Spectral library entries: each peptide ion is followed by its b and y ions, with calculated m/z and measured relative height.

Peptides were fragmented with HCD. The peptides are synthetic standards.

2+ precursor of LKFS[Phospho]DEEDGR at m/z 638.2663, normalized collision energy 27
* 175.119	7 [y_1]
* 232.140	100 [y_2]
* 242.186	82 [b_2]
* 347.167	9 [y_3]
* 389.255	24 [b_3]
* 476.210	11 [y_4]
* 517.677	6 [y_8^2]
* 581.724	68 [y_9^2]
* 605.253	32 [y_5]
* 671.280	13 [b_5]
* 720.279	29 [y_6]
* 887.278	28 [y_7]
* 1034.346	60 [y_8]
* 1044.392	37 [b_8]

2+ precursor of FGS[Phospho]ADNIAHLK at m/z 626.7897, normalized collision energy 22
* 147.113	44 [y_1]
* 205.097	23 [b_2]
* 260.197	60 [y_2]
* 372.096	37 [b_3]
* 397.256	63 [y_3]
* 468.293	100 [y_4]
* 524.745	76 [y_9^2]
* 553.255	29 [y_10^2]
* 558.160	38 [b_5]
* 581.377	33 [y_5]
* 672.203	7 [b_6]
* 695.420	67 [y_6]
* 785.287	21 [b_7]
* 810.447	66 [y_7]
* 856.324	13 [b_8]
* 881.484	49 [y_8]
* 993.383	36 [b_9]
* 1048.482	10 [y_9]
* 1105.504	10 [y_10]
* 1106.467	27 [b_10]

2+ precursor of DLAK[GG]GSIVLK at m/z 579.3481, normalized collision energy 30
* 147.113	34 [y_1]
* 229.118	42 [b_2]
* 260.197	25 [y_2]
* 300.155	11 [b_3]
* 359.265	15 [y_3]
* 429.774	17 [y_7^2]
* 465.293	87 [y_8^2]
* 472.349	3 [y_4]
* 521.835	25 [y_9^2]
* 542.293	19 [b_4]
* 559.381	5 [y_5]
* 616.403	100 [y_6]
* 799.431	6 [b_7]
* 858.541	42 [y_7]
* 929.578	54 [y_8]
* 1011.583	7 [b_9]
* 1042.662	4 [y_9]

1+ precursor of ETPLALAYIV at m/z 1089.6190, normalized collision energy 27
* 512.271	20 [b_5]
* 625.356	33 [b_6]
* 696.393	64 [b_7]
* 859.456	100 [b_8]
* 972.540	61 [b_9]

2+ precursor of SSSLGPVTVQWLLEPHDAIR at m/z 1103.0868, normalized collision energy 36
* 175.119	22 [y_1]
* 262.103	5 [b_3]
* 288.203	6 [y_2]
* 359.240	41 [y_3]
* 474.267	7 [y_4]
* 611.326	5 [y_5]
* 708.379	100 [y_6]
* 837.421	26 [y_7]
* 950.505	29 [y_8]
* 1063.589	34 [y_9]
* 1249.669	30 [y_10]
* 1377.727	31 [y_11]
* 1476.796	15 [y_12]
* 1577.844	17 [y_13]
* 1773.965	4 [y_15]
* 1830.986	3 [y_16]

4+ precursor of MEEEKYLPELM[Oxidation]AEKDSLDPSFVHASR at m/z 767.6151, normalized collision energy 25
* 235.627	9 [y_4^2]
* 333.188	4 [y_3]
* 450.738	100 [y_8^2]
* 470.247	22 [y_4]
* 569.315	9 [y_5]
* 715.681	13 [y_19^3]
* 900.469	9 [y_8]
* 923.418	9 [b_7]
* 1084.492	52 [b_18^2]

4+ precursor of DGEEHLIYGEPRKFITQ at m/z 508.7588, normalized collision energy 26
* 147.076	18 [y_1]
* 173.056	12 [b_2]
* 248.124	7 [y_2]
* 284.604	2 [b_5^2]
* 302.098	5 [b_3]
* 413.556	7 [y_10^3]
* 445.266	44 [y_7^2]
* 534.631	12 [y_13^3]
* 538.298	36 [y_9^2]
* 568.200	3 [b_5]
* 577.646	40 [y_14^3]
* 619.830	100 [y_10^2]
* 620.660	34 [y_15^3]
* 629.320	3 [b_16^3]
* 639.667	55 [y_16^3]
* 676.372	16 [y_11^2]
* 681.284	6 [b_6]
* 732.914	9 [y_12^2]
* 794.368	6 [b_7]
* 801.444	2 [y_13^2]
* 1014.453	2 [b_9]

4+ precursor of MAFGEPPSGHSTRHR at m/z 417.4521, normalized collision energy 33
* 175.119	22 [y_1]
* 203.085	12 [b_2]
* 312.178	6 [y_2]
* 328.683	2 [y_5^2]
* 345.513	9 [y_9^3]
* 350.153	2 [b_3]
* 377.864	25 [y_10^3]
* 397.212	3 [y_6^2]
* 407.175	2 [b_4]
* 425.723	9 [y_7^2]
* 469.239	30 [y_8^2]
* 517.766	100 [y_9^2]
* 566.292	93 [y_10^2]
* 630.813	3 [y_11^2]
* 656.359	2 [y_5]
* 659.324	29 [y_12^2]
* 937.471	1 [y_8]

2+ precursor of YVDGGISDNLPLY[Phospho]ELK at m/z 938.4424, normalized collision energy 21
* 147.113	8 [y_1]
* 260.197	10 [y_2]
* 263.139	11 [b_2]
* 378.166	11 [b_3]
* 389.239	11 [y_3]
* 435.187	2 [b_4]
* 492.209	9 [b_5]
* 605.293	43 [b_6]
* 632.269	10 [y_4]
* 692.325	11 [b_7]
* 721.352	2 [y_12^2]
* 745.353	2 [y_5]
* 749.863	16 [y_13^2]
* 807.377	100 [y_14^2]
* 842.406	99 [y_6]
* 856.911	6 [y_15^2]
* 921.395	13 [b_9]
* 955.490	20 [y_7]
* 1034.479	45 [b_10]
* 1069.533	20 [y_8]
* 1184.560	24 [y_9]
* 1244.616	2 [b_12]
* 1271.592	91 [y_10]
* 1384.676	10 [y_11]
* 1441.697	6 [y_12]
* 1487.645	6 [b_13]
* 1498.719	8 [y_13]
* 1613.746	11 [y_14]
* 1616.688	3 [b_14]
* 1729.772	3 [b_15]

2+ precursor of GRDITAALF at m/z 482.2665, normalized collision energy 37
* 166.086	55 [y_1]
* 214.130	2 [b_2]
* 279.170	9 [y_2]
* 307.666	2 [b_6^2]
* 329.157	6 [b_3]
* 399.727	3 [b_8^2]
* 442.241	2 [b_4]
* 543.289	6 [b_5]
* 614.326	48 [b_6]
* 685.363	100 [b_7]
* 798.447	16 [b_8]

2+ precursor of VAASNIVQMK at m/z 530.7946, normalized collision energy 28
* 147.113	23 [y_1]
* 171.113	76 [b_2]
* 242.150	20 [b_3]
* 278.153	12 [y_2]
* 329.182	4 [b_4]
* 366.707	2 [y_6^2]
* 406.212	16 [y_3]
* 410.223	3 [y_7^2]
* 443.225	2 [b_5]
* 445.742	7 [y_8^2]
* 481.260	4 [y_9^2]
* 505.280	35 [y_4]
* 556.309	6 [b_6]
* 618.364	14 [y_5]
* 655.377	1 [b_7]
* 732.407	22 [y_6]
* 783.436	2 [b_8]
* 819.439	49 [y_7]
* 890.476	100 [y_8]
* 961.514	38 [y_9]

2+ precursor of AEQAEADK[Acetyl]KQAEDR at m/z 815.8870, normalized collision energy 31
* 175.119	39 [y_1]
* 201.087	39 [b_2]
* 290.146	35 [y_2]
* 329.146	72 [b_3]
* 400.183	36 [b_4]
* 419.188	16 [y_3]
* 458.746	13 [y_7^2]
* 490.226	35 [y_4]
* 529.225	19 [b_5]
* 551.778	14 [y_9^2]
* 600.262	12 [b_6]
* 616.299	16 [y_10^2]
* 618.284	53 [y_5]
* 651.818	39 [y_11^2]
* 715.289	9 [b_7]
* 715.847	48 [y_12^2]
* 746.379	44 [y_6]
* 780.368	17 [y_13^2]
* 885.395	8 [b_8]
* 916.485	71 [y_7]
* 1013.490	8 [b_9]
* 1031.512	65 [y_8]
* 1102.549	100 [y_9]
* 1141.548	10 [b_10]
* 1231.591	69 [y_10]
* 1302.628	63 [y_11]
* 1341.628	3 [b_12]
* 1430.687	8 [y_12]
* 1456.655	8 [b_13]